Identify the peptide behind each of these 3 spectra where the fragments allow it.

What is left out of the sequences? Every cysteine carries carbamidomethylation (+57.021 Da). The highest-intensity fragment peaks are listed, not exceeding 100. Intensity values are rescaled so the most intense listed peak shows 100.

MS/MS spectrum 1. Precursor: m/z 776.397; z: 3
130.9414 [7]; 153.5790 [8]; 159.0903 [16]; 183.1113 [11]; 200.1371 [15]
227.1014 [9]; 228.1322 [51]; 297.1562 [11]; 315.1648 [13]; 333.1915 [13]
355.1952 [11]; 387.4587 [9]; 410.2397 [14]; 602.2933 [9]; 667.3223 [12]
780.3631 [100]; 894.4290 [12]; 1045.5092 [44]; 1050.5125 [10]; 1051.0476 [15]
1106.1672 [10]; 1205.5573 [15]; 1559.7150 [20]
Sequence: LNSLLNIPEKCPEQGGMIWK (fairly confident)
Share of listed intensity explained: 79%
Bond coverage: 7 of 19
Neutral mass: 2326.169 Da
Matched peaks: 780.3631 (y13²⁺), 228.1322 (b2), 1045.5092 (y9), 1559.7150 (y13), 159.0903 (Imm-W), 200.1371 (a2), 1205.5573 (y10), 410.2397 (b4-H2O), 315.1648 (b3), 333.1915 (y2), 667.3223 (y11²⁺), 355.1952 (internal-PEK), 297.1562 (b3-H2O), 227.1014 (internal-PE)

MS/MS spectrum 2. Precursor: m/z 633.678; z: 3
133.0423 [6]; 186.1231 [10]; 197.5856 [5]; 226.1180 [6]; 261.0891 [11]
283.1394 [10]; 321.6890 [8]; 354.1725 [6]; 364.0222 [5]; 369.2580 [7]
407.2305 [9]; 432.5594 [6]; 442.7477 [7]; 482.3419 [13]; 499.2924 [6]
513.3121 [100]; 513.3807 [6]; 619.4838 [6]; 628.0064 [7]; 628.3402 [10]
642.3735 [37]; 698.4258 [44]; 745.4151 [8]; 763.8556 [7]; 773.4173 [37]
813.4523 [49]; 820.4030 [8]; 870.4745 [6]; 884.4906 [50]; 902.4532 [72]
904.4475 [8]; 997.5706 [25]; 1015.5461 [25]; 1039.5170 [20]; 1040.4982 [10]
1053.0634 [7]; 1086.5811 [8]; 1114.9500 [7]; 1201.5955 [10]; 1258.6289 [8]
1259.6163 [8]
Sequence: unassigned
Neutral mass: 1898.012 Da
Several fragments fit a peptide of similar m/z: RLVLCMELANGKPQIR/3 at m/z 633.35, with 369.2580 (b3), 482.3419 (b4), 513.3121 (y4), 642.3735 (b5), 698.4258 (y6), 773.4173 (b6), 902.4532 (b7), 1015.5461 (b8), 1086.5811 (b9)

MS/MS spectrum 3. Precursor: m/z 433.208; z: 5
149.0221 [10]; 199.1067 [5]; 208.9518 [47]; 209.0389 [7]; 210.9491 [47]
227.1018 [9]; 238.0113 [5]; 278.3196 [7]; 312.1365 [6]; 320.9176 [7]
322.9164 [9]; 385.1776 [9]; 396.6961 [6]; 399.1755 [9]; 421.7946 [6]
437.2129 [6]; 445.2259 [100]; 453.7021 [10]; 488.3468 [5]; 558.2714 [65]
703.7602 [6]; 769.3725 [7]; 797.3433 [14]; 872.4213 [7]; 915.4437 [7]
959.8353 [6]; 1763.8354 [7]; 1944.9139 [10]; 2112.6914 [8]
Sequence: AHHGEAGHHLPEPSSRETGR (fairly confident)
Share of listed intensity explained: 51%
Bond coverage: 5 of 19
Neutral mass: 2161.004 Da
Matched peaks: 445.2259 (y8²⁺), 558.2714 (y10²⁺), 797.3433 (b8), 385.1776 (b4-H2O), 399.1755 (b8²⁺), 227.1018 (internal-PE), 872.4213 (y8-NH3), 312.1365 (b9³⁺), 396.6961 (y7²⁺), 199.1067 (internal-PE-CO)

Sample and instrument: The peptides come from proteins digested with trypsin. Measured on Q Exactive (HCD).